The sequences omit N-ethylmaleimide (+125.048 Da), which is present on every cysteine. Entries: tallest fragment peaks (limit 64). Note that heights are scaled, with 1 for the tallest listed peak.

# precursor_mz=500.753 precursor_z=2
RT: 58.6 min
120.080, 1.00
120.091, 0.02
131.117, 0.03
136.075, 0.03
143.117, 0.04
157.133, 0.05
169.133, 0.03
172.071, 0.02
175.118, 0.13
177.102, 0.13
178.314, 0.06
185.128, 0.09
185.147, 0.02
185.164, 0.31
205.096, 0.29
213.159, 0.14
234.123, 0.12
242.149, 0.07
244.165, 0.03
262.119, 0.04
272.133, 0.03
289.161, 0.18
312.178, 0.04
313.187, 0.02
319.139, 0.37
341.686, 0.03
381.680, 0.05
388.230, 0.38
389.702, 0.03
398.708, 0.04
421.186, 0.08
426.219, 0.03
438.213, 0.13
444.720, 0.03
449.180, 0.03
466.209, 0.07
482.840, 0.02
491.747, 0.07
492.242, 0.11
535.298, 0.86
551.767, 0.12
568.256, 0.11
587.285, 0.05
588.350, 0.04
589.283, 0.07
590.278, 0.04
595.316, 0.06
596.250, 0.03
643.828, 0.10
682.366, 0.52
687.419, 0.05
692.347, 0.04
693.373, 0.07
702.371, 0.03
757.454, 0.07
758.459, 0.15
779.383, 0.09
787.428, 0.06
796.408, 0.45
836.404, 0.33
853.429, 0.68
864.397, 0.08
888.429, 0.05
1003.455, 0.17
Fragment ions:
- 120.080: imm(F)
- 172.071: int GN
- 175.118: y1
- 177.102: a2
- 205.096: b2
- 234.123: int NF-CO
- 262.119: int NF
- 272.133: y2-NH3
- 289.161: y2
- 319.139: b3
- 341.686: y5++
- 388.230: y3
- 398.708: y6++
- 438.213: a4
- 449.180: b4-NH3
- 466.209: b4
- 491.747: precursor-H2O++
- 492.242: precursor-NH3++
- 535.298: y4
- 596.250: b5-NH3
- 682.366: y5
- 779.383: y6-NH3
- 796.408: y6
- 836.404: y7-NH3
- 853.429: y7
Candidate peptides: {"FGNFFVNR": "high"}
Mods: none; Monoisotopic mass: 999.4926 Da; Explained intensity: 70%; Backbone bonds with an ion: 7 of 7; Stretches of unproven order: none

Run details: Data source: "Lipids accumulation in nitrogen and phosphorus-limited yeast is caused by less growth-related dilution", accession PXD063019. Species listed for the study: Yarrowia lipolytica and Rhodotorula toruloides. Recorded for this sample: strain: IFO0880; material: cells; method: label-free data-dependent acquisition, Orbitrap Fusion Lumos. The protease here was trypsin. Precursors were fragmented using HCD.